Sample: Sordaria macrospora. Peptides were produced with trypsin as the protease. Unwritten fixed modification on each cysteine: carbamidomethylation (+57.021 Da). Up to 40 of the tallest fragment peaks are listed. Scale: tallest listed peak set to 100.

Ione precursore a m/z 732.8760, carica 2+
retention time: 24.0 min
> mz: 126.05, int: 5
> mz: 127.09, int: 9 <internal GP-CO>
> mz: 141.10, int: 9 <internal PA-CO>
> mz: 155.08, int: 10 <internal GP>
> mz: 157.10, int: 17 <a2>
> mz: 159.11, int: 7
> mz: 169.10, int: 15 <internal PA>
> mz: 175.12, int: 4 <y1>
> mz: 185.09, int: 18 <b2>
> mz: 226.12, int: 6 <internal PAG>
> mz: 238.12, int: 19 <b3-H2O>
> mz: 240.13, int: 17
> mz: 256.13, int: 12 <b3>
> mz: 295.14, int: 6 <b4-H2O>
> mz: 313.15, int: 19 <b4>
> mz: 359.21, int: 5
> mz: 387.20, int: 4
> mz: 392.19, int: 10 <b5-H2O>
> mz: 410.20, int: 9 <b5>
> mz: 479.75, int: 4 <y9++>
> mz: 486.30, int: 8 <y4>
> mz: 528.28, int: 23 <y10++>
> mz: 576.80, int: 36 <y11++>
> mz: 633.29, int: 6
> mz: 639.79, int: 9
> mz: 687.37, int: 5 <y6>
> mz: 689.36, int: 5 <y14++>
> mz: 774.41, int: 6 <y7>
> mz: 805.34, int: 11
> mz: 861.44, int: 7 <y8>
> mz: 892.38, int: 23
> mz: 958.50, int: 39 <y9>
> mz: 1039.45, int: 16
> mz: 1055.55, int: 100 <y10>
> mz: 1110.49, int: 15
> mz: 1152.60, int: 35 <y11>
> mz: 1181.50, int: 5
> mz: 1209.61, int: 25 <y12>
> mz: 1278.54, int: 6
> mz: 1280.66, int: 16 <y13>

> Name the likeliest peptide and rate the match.
SPAGPPPSSSNPITR (firm)

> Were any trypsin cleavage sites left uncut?
Count: 0.

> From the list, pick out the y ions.
y1, y4, y6, y7, y8, y9, y10, y11, y12, y13 and y14.

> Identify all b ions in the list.
b2, b3, b4 and b5.

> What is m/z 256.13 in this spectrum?
The signal at m/z 256.13 is annotated b3: the first 3 residues (SPA), charge 1+.